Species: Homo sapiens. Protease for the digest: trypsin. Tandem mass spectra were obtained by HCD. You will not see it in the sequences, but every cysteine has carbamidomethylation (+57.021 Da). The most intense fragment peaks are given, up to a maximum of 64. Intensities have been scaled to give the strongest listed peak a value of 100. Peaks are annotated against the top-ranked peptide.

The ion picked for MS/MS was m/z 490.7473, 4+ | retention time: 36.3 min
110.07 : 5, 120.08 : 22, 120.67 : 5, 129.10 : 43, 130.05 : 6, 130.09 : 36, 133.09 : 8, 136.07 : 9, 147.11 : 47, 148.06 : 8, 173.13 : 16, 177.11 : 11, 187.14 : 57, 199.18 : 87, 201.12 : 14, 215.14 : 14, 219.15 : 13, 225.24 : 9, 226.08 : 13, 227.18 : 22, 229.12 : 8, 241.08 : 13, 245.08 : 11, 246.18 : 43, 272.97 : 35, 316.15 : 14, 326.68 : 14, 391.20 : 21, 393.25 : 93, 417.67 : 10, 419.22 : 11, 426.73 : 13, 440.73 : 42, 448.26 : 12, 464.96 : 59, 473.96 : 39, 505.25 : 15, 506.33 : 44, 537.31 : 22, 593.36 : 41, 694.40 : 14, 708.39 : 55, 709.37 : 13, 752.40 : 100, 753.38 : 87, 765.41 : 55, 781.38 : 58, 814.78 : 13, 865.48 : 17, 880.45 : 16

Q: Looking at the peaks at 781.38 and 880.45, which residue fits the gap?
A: Peak-to-peak difference 99.07; matches valine (V), residue mass 99.07.

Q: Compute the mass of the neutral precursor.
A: It is 1958.960 Da, since (m/z − 1.00728) × 4 gives that value.

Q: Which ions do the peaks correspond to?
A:
m/z 110.07: immonium H
m/z 120.08: immonium F
m/z 129.10: y1-H2O
m/z 130.09: y1-NH3
m/z 147.11: y1
m/z 173.13: internal SI-CO
m/z 201.12: internal SI
m/z 229.12: internal EV
m/z 245.08: internal N(deam)E
m/z 246.18: y2
m/z 326.68: b6^2+
m/z 391.20: b7^2+
m/z 393.25: y3
m/z 440.73: b8^2+
m/z 448.26: b4-H2O
m/z 505.25: b9^2+
m/z 506.33: y4
m/z 537.31: b5
m/z 593.36: y5
m/z 708.39: y6
m/z 753.38: a7
m/z 781.38: b7
m/z 880.45: b8

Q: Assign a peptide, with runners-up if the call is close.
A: KSHIAN(deam)EVEENDSIFVK
Match confidence: 0.99

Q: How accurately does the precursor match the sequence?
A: Calc. m/z 490.7469, error +0.8 ppm.